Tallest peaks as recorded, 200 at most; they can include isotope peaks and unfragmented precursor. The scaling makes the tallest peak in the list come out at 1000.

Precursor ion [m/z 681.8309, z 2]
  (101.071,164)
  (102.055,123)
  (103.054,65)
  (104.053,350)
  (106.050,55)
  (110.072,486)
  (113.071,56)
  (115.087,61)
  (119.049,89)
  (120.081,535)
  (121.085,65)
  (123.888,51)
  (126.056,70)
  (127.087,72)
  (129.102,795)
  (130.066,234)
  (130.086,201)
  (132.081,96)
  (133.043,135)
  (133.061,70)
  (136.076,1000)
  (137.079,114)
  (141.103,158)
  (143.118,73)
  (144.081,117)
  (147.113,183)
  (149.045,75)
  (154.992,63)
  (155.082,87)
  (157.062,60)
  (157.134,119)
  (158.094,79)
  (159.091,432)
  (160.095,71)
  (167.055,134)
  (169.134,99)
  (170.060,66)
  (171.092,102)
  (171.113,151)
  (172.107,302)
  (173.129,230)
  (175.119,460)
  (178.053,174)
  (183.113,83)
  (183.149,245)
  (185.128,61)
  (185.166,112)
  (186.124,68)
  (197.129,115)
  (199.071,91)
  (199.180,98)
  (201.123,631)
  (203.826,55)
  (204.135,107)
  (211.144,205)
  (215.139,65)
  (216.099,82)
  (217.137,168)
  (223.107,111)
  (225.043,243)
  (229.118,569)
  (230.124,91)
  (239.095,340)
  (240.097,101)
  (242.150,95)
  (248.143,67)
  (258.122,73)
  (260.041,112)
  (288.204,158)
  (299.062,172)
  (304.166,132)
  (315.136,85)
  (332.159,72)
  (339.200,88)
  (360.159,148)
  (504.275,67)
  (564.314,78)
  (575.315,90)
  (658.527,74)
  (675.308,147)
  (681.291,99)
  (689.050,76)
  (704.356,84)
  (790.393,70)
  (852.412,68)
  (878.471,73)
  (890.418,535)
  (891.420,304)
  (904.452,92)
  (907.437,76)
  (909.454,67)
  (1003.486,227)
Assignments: y1 (175.119), y2 (288.204), y4 (504.275), y5 (575.315), y6 (704.356), y8 (890.418), b2 (229.118), b3 (360.159), y1-NH3 (158.094), a2 (201.123), a3 (332.159), E immonium (102.055), M immonium (104.053), b2 iso1 (230.124), y8 iso1 (891.420)
Suggested sequence: DLMIGEEASELR, 0.99
PTMs: none
Elemental formula: C56H95N15O22S
Precursor error: -1.8 ppm
Bonds covered: 8 of 11
Protein: Actin-related protein 2 (RRG08_062052, A0AAE0Y5G3)
Protein positions: 105-116
Organism: Elysia crispata
Order taken from the database: D1-L2, G5-E6, S9-E10

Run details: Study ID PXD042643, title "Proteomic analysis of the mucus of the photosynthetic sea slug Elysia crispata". Source organism: Elysia crispata. Sample details: material: mucus; time: adult. Proteolysis was carried out with trypsin. MS/MS on Q Exactive, fragmentation by HCD.